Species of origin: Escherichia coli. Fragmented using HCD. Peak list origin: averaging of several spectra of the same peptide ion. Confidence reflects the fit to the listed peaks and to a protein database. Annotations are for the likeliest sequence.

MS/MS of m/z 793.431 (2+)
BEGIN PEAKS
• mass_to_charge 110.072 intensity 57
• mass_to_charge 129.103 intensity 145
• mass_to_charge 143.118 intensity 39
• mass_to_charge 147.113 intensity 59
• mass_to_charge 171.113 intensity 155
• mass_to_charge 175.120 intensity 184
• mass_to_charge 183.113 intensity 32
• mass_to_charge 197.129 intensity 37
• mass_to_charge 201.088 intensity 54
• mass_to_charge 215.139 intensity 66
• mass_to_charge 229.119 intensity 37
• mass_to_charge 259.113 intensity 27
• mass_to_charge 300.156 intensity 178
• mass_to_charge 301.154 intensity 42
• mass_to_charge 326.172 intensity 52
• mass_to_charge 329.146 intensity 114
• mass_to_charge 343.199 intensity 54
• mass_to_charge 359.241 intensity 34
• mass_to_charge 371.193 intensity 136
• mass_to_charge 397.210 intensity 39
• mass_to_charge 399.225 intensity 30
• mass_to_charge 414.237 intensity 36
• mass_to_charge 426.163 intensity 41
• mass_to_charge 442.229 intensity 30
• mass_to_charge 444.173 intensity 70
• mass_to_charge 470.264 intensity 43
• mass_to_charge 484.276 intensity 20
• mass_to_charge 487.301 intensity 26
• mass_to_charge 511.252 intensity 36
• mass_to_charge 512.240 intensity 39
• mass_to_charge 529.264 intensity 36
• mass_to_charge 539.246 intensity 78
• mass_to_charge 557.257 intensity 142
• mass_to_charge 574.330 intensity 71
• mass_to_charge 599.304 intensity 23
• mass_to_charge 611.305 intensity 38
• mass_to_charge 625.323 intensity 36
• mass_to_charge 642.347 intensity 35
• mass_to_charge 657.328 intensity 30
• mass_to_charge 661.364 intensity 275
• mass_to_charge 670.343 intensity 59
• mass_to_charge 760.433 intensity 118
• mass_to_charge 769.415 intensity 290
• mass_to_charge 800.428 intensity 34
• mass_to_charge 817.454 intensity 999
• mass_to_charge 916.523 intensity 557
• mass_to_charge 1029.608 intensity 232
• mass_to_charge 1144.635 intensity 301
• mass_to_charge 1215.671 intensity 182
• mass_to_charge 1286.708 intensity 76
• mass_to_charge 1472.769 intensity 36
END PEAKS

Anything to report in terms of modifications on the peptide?
No, nothing to report.

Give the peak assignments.
175.120 [y1 +R] | 359.241 [y3 +AI] | 487.301 [y4 +Q] | 574.330 [y5 +S] | 661.364 [y6 +S] | 760.433 [y7 +V] | 817.454 [y8 +G] | 916.523 [y9 +V] | 1029.608 [y10 +L] | 1144.635 [y11 +D] | 1215.671 [y12 +A] | 1286.708 [y13 +A] | 1472.769 [y15 +GE] | 171.113 [b2 +IG] | 300.156 [b3 +E] | 371.193 [b4 +A] | 442.229 [b5 +A] | 557.257 [b6 +D] | 670.343 [b7 +L] | 769.415 [b8 +V] | 800.428 [y8-17] | 539.246 [b6-18] | 143.118 [a2] | 343.199 [a4] | 414.237 [a5] | 529.264 [a6] | 642.347 [a7] | 201.088 [internal EA] | 229.119 [internal DL] | 329.146 [internal GEAA] | 399.225 [internal ADLV] | 301.154 [b3 M+1]

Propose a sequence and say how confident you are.
IGEAADLVGVSSQAIR, 99%

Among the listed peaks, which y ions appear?
y1, y3, y4, y5, y6, y7, y8, y9, y10, y11, y12, y13 and y15.

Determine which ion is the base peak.
Ion y8 is the peak at m/z 817.454: the last 8 residues (GVSSQAIR), charge 1+.

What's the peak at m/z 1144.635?
At m/z 1144.635: y11, corresponding to the last 11 residues (DLVGVSSQAIR), charge 1+.

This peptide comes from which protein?
Protein SopA (sopA, P62556), residues 42 to 57.